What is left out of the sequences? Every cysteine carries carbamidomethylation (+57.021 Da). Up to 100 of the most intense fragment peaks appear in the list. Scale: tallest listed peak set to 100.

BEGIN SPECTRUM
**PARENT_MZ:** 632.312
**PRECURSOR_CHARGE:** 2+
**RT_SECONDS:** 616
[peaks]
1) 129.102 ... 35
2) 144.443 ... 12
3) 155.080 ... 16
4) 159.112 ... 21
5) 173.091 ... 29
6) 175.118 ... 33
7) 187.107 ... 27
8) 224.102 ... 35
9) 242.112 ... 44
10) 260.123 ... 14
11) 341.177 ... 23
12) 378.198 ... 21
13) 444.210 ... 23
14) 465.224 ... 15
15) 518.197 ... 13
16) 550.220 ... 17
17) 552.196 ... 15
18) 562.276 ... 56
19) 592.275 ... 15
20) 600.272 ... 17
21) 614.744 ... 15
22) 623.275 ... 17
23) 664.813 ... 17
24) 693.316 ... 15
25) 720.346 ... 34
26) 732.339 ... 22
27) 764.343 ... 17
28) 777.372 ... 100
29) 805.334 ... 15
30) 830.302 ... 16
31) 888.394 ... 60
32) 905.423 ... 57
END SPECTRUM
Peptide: ATSVQGSAPSSGSK (prob. 0.99)
Modified residues: none
Theoretical neutral mass: 1262.6103 Da
Matched intensity: 66%
Backbone bonds with an ion: 8 of 13
Organism: Caenorhabditis elegans
Measured neutral mass: 1262.609 Da
Identified fragments: {"y1-18": 129.102, "b2-18": 155.080, "internal SV-28": 159.112, "b2": 173.091, "internal SV": 187.107, "b3-18": 242.112, "b3": 260.123, "b4-18": 341.177, "y4": 378.198, "y10-18^2+": 444.210, "y5": 465.224, "y6": 562.276, "y8": 720.346, "y9": 777.372, "y10-17": 888.394, "y10": 905.423}

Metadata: Derived from Caenorhabditis elegans. Recorded for this sample: material: embryos; treatment: heat stress (26 °C); extract: GFP-Trap immunoprecipitation. The digestion used trypsin. Fragmentation by HCD; spectra measured on Orbitrap Exploris 480.